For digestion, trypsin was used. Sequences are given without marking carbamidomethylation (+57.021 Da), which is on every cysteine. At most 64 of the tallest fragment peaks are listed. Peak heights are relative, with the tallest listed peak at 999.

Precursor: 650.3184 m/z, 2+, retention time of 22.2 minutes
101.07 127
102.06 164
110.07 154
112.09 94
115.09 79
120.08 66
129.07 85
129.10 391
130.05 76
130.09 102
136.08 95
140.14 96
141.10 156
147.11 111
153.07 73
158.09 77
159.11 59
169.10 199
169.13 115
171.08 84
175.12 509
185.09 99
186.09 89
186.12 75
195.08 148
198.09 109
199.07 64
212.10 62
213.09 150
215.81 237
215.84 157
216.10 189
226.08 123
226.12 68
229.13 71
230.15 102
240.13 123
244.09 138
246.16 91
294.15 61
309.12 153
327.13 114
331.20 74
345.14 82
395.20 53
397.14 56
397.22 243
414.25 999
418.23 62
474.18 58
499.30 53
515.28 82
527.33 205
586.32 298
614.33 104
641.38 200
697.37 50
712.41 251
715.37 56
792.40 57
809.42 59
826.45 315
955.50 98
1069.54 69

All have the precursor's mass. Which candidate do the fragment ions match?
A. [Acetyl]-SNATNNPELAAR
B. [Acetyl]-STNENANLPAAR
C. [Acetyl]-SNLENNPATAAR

Result: B, [Acetyl]-STNENANLPAAR.

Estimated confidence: 0.99
Annotation:
- 102.06: a1
- 112.09: immonium R-17
- 130.05: b1
- 141.10: internal PA-28
- 158.09: y1-17
- 169.10: internal PA
- 175.12: y1
- 186.09: internal NA
- 198.09: internal TN-18
- 213.09: b2-18
- 216.10: internal TN
- 226.08: internal NE-18
- 229.13: y2-17
- 240.13: internal PAA
- 244.09: internal NE
- 246.16: y2
- 327.13: b3-18
- 345.14: b3
- 397.22: y4-17
- 414.25: y4
- 474.18: b4
- 527.33: y5
- 641.38: y6
- 712.41: y7
- 809.42: y8-17
- 826.45: y8
- 955.50: y9
- 1069.54: y10